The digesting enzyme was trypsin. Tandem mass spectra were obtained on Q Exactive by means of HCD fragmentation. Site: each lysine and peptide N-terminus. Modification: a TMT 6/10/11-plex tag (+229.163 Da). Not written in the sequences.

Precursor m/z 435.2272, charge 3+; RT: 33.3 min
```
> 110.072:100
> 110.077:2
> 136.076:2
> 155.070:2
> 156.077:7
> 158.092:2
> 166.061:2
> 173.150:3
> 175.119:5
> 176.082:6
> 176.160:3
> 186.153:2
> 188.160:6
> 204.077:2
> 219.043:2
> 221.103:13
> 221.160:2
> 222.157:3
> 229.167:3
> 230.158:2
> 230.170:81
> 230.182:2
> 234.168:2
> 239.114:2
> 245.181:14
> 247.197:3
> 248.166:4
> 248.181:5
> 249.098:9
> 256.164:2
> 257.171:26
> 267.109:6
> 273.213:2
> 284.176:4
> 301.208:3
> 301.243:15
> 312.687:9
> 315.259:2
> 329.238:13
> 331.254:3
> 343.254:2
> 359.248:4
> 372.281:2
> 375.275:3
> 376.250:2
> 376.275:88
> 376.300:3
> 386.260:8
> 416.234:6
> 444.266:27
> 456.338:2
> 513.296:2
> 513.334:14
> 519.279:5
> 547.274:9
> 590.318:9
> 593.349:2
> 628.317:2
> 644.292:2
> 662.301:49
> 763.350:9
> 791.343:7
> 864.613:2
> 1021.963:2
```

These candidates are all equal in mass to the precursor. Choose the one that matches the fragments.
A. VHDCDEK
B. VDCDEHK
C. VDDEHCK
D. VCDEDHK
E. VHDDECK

B, that is, VDCDEHK. Matches among the b and y ions: 2 for A, 8 for B, 3 for C, 6 for D and 2 for E.

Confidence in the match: 98%
Assignments:
110.07 → imm H
219.04 → internal-DC
230.17 → whole tag
239.11 → internal-EH-CO
249.10 → internal-EH-H2O
257.17 → y2(2+)
267.11 → internal-EH
301.24 → a1
312.69 → y3-H2O(2+)
329.24 → b1
359.25 → y1-NH3
376.28 → y1
444.27 → b2
513.33 → y2
519.28 → a3
547.27 → b3
644.29 → b4-H2O
662.30 → b4
763.35 → a5
791.34 → b5